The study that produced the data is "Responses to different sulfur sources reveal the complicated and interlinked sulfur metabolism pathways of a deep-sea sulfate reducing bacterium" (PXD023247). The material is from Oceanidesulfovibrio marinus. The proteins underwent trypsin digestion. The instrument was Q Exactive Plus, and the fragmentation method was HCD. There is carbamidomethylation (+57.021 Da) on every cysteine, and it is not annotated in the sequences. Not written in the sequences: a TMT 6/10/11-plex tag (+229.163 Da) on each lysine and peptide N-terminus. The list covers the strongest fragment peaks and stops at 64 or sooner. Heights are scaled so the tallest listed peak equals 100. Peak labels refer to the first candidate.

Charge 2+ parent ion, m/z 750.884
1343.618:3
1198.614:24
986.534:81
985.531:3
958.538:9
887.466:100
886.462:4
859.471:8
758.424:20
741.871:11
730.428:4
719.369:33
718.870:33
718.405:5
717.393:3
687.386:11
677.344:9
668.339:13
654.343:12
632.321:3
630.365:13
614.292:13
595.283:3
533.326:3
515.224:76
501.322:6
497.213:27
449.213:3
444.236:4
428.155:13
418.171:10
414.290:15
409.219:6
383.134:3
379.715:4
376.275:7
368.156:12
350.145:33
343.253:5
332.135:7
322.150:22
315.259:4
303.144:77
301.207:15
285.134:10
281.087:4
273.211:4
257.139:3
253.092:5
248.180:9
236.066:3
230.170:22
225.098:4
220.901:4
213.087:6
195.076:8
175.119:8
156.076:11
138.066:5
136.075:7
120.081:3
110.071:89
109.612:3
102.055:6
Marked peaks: y2 +HF = 303.14, y3 +D = 418.17, y4 +P = 515.22, y5 +V = 614.29, b1 +A = 301.21, b2 +L = 414.29, b3 +S = 501.32, b4 +E = 630.37, b5 +G = 687.39, b6 +A = 758.42, b7 +E = 887.47, b8 +V = 986.53, b10 +PD = 1198.61, b11++ +H = 668.34, y2-H2O = 285.13, y4-H2O = 497.21, a1 = 273.21, a6 = 730.43, a7 = 859.47, a8 = 958.54, precursor-H2O++ = 741.87, PD internal = 213.09, DH-CO internal = 225.10, DH internal = 253.09, PDH internal = 350.15, VPDH internal = 449.21, imm(E) = 102.06, imm(H) = 110.07, imm(F) = 120.08, whole tag = 230.17
Best hit: ALSEGAEVPDHF
Chance of being right: 99%
Runners-up: n/a
Monoisotopic mass: 1499.7459 Da
Matched intensity: 73%
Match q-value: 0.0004
From protein: sulfate adenylyltransferase (sat, A0A6P1ZKR7)
Position in protein: 383-394
Species: Oceanidesulfovibrio marinus
Precursor neutral mass: 1499.753 Da
Specificity: one end was not made by the enzyme